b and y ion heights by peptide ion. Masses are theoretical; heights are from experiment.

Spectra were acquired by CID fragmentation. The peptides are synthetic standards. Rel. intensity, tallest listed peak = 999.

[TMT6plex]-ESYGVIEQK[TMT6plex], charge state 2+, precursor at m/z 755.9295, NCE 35
359.213	235	b1
376.276	353	y1
446.245	176	b2
504.334	382	y2
576.827	59	y8(2+)
609.308	235	b3
633.377	411	y3
666.330	411	b4
746.461	999	y4
765.398	264	b5
845.529	88	y5
878.482	294	b6
902.551	323	y6
1007.525	323	b7
1065.614	206	y7
1135.583	147	b8
1152.646	323	y8

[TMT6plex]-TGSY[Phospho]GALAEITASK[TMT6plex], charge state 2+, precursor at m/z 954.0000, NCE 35
331.218	160	b1
376.276	350	y1
388.239	140	b2
463.308	629	y2
474.782	20	y7(2+)
475.271	120	b3
534.345	509	y3
635.393	999	y4
718.301	90	b4
748.477	989	y5
775.323	130	b5
788.895	20	y13(2+)
846.360	500	b6
877.519	779	y6
948.556	40	y7
959.444	360	b7
1030.481	500	b8
1061.640	500	y8
1132.677	160	y9
1159.523	739	b9
1189.699	350	y10
1272.607	519	b10
1373.655	20	b11
1432.729	100	y11
1444.692	100	b12
1519.761	160	y12
1531.724	60	b13
1576.782	300	y13

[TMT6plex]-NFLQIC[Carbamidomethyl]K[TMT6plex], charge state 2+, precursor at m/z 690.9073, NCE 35
344.213	470	b1
376.276	300	y1
445.770	20	y5(2+)
491.282	719	b2
519.304	20	y6(2+)
536.306	999	y2
604.366	719	b3
649.390	739	y3
732.424	939	b4
777.449	789	y4
845.508	559	b5
890.533	729	y5
1005.539	210	b6
1037.602	519	y6

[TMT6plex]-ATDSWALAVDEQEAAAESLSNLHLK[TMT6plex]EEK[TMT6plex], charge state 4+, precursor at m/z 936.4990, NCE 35
301.207	10	b1
368.906	10	y5(3+)
376.276	90	y1
490.301	10	y8(3+)
496.313	60	y4(2+)
505.318	50	y2
517.282	70	b3
519.312	10	y9(3+)
552.855	100	y5(2+)
557.006	20	y10(3+)
586.017	50	y11(3+)
604.314	60	b4
621.385	170	y6(2+)
629.031	30	y12(3+)
634.361	60	y3
652.710	50	y13(3+)
676.389	40	y14(3+)
677.927	70	y7(2+)
700.068	60	y15(3+)
734.948	190	y8(2+)
743.083	70	y16(3+)
778.464	400	y9(2+)
785.769	70	y17(3+)
790.393	140	b5
828.783	50	y18(3+)
835.006	280	y10(2+)
861.430	450	b6
867.125	60	y19(3+)
878.522	539	y11(2+)
900.148	120	y20(3+)
923.827	50	y21(3+)
943.043	50	y12(2+)
961.522	50	y22(3+)
974.514	320	b7
978.562	999	y13(2+)
985.201	20	y23(3+)
991.619	60	y4
1014.081	450	y14(2+)
1037.212	70	b25(3+)
1045.552	380	b8
1047.227	80	y24(3+)
1049.599	769	y15(2+)
1076.238	20	y25(3+)
1104.703	80	y5
1114.120	440	y16(2+)
1123.240	90	b27(3+)
1144.620	390	b9
1148.263	10	y27(3+)
1178.150	190	y17(2+)
1241.762	40	y6
1242.671	140	y18(2+)
1259.647	100	b10
1300.184	380	y19(2+)
1320.143	30	b23(2+)
1349.719	140	y20(2+)
1354.846	20	y7
1376.685	50	b24(2+)
1385.237	80	y21(2+)
1388.690	90	b11
1441.779	20	y22(2+)
1516.748	20	b12
1645.791	20	b13
1716.828	30	b14

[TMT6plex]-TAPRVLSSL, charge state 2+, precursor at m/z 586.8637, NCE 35
219.134	120	y2
306.166	70	y3
328.208	490	b4(2+)
331.218	280	b1
337.713	20	y6(2+)
377.742	200	b5(2+)
386.240	30	y7(2+)
402.255	480	b2
419.250	20	y4
434.284	200	b6(2+)
477.800	370	b7(2+)
499.308	90	b3
518.318	30	y5
521.316	999	b8(2+)
655.409	60	b4
674.420	30	y6
754.477	40	b5
771.472	529	y7
842.509	609	y8
867.561	90	b6
954.593	60	b7
1041.625	40	b8

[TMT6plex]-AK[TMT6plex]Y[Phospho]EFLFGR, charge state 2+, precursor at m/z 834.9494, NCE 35
232.140	10	y2
301.207	50	b1
379.209	509	y3
492.293	250	y4
515.772	110	b4(2+)
589.307	230	b5(2+)
639.361	999	y5
645.849	569	b6(2+)
658.465	210	b2
684.849	270	y8(2+)
719.383	509	b7(2+)
747.894	629	b8(2+)
768.404	130	y6
901.495	110	b3
1011.434	150	y7
1030.537	769	b4
1177.606	330	b5
1290.690	619	b6
1368.691	140	y8
1437.758	350	b7
1494.780	320	b8

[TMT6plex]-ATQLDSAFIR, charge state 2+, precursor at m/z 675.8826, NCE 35
288.203	10	y2
301.207	70	b1
402.255	40	b2
435.271	10	y3
506.309	20	y4
530.314	120	b3
593.341	999	y5
643.398	80	b4
708.367	50	y6
758.425	909	b5
821.452	60	y7
845.457	50	b6
916.494	160	b7
949.510	60	y8
1050.558	130	y9
1063.562	160	b8
1176.646	100	b9

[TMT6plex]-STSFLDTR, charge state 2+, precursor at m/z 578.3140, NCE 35
175.119	10	y1
276.167	629	y2
504.278	20	y4
505.282	40	b3
652.350	30	b4
738.378	50	y6
765.434	30	b5
880.461	999	b6
981.509	10	b7

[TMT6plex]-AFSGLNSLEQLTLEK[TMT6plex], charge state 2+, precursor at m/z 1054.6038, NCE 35
301.207	70	b1
376.276	709	y1
448.276	420	b2
505.318	589	y2
535.308	320	b3
592.329	549	b4
618.402	599	y3
702.401	40	y10(2+)
705.413	539	b5
719.450	999	y4
787.454	50	y12(2+)
819.456	929	b6
832.534	669	y5
904.504	50	y14(2+)
906.488	589	b7
960.593	729	y6
1019.572	529	b8
1089.635	749	y7
1148.615	949	b9
1202.719	370	y8
1276.673	739	b10
1289.751	629	y9
1389.758	599	b11
1403.794	629	y10
1490.805	360	b12
1516.878	170	y11
1573.900	320	y12
1603.889	180	b13
1660.932	410	y13
1732.932	529	b14
1808.000	210	y14